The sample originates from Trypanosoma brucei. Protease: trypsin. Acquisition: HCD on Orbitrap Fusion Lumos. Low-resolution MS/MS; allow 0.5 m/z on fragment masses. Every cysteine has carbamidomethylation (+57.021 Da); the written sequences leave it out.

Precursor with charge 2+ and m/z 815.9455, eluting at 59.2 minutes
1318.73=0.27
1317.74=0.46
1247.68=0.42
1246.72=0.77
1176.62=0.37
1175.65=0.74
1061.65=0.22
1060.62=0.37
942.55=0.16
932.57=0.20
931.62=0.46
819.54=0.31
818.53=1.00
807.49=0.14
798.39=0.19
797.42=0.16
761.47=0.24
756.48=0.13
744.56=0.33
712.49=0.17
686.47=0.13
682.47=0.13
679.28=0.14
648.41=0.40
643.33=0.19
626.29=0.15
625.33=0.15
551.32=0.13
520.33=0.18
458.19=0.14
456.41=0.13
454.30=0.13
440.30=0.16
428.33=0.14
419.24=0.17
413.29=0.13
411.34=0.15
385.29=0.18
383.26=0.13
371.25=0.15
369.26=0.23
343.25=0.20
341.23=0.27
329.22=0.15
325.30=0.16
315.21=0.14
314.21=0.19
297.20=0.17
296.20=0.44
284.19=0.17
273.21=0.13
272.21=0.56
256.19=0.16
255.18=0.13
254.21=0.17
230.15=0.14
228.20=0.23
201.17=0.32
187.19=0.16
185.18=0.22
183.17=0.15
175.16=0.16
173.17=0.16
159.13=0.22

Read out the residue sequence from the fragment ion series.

Precursor: m/z 815.9455; charge: 2+; neutral mass: 1629.876 Da.

y ladder (C-terminus first), start = water + proton (19.018):
y1 175.16: +156.14 = R
y2 272.21: +97.05 = P
y3 419.24: +147.03 = F
y4 520.33: +101.09 = T
y5 648.41: +128.08 = K/Q
y6 761.47: +113.06 = L/I
y7 818.53: +57.06 = G
y8 931.62: +113.09 = L/I
y9 1060.62: +129.00 = E
y10 1175.65: +115.03 = D
y11 1246.72: +71.07 = A
y12 1317.74: +71.02 = A
End of the y ladder to MH+: 313.14 = unidentified residues

b series, read from the N-terminus, starting from a proton (1.007):
b2 201.17: +200.16 = a gap that fits A + E, or L/I + S, or T + V (order open)
b3 314.21: +113.04 = L/I
b4 385.29: +71.08 = A
b5 456.41: +71.12 = A

So far the sequence reads <gap 200.16>LAADELGL(K/Q)TFPR, with masses in place of the unread parts. L stands for leucine or isoleucine, which have the same mass.

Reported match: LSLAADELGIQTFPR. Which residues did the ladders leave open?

LS weighs 200.116, for the gap of 200.16.
Whole peptide: calculated 1629.873 Da, measured 1629.876.

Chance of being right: 99%
Peak assignments:
a2	173.17
y1	175.16
b2-18	183.17
b2	201.17
y2-18	254.21
y2	272.21
b3-18	296.20
b3	314.21
b4	385.29
y3	419.24
a5	428.33
b5	456.41
y4	520.33
y5	648.41
b7-18	682.47
y6	761.47
y7	818.53
y7 13C	819.54
y8	931.62
y8 13C	932.57
y9	1060.62
y9 13C	1061.65
y10	1175.65
y10 13C	1176.62
y11	1246.72
y11 13C	1247.68
y12	1317.74
y12 13C	1318.73